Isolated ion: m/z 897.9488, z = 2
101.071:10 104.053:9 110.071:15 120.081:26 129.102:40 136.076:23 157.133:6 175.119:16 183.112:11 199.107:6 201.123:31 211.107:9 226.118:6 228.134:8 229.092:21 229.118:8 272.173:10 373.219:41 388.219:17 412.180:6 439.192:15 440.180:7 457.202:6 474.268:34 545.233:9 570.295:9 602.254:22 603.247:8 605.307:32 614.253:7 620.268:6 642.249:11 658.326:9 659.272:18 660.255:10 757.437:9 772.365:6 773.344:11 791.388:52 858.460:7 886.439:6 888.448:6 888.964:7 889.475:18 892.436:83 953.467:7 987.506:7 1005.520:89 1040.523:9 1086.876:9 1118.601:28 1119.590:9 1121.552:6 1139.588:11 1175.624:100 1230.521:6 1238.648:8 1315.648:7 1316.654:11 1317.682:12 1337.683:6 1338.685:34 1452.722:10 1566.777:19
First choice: EVGGNYGLLTWMTPTR (prob. 0.99)
Chemical formula: C80H123N21O24S; Precursor error: +3.3 ppm; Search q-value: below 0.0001; Species: Akkermansia muciniphila; Observed mass: 1793.883 Da; Stretches of unproven order: E1-V2, P14-T15
Peak assignments:
104.053	imm(M)
136.076	imm(Y)
175.119	y1
199.107	TP internal
201.123	a2
211.107	b2-H2O
229.092	GGN internal
229.118	b2
373.219	y3
439.192	b5-H2O
440.180	b5-NH3
457.202	b5
474.268	y4
602.254	b6-H2O
603.247	b6-NH3
605.307	y5
620.268	b6
659.272	b7-H2O
772.365	b8-H2O
773.344	b8-NH3
791.388	y6
886.439	b9-NH3
892.436	y7
987.506	y8-H2O
1005.520	y8
1118.601	y9
1175.624	y10
1338.685	y11
1452.722	y12
1566.777	y14

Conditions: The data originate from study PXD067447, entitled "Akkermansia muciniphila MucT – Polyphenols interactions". The sample analysed here came from Akkermansia muciniphila ATCC BAA-835. Sample conditions: strain: MucT (ATCC BAA-835); material: cells; medium: basal medium; treatment: vehicle control; time: 21 h. Proteins were subjected to digestion with trypsin. Acquired on Orbitrap Exploris 480 with HCD.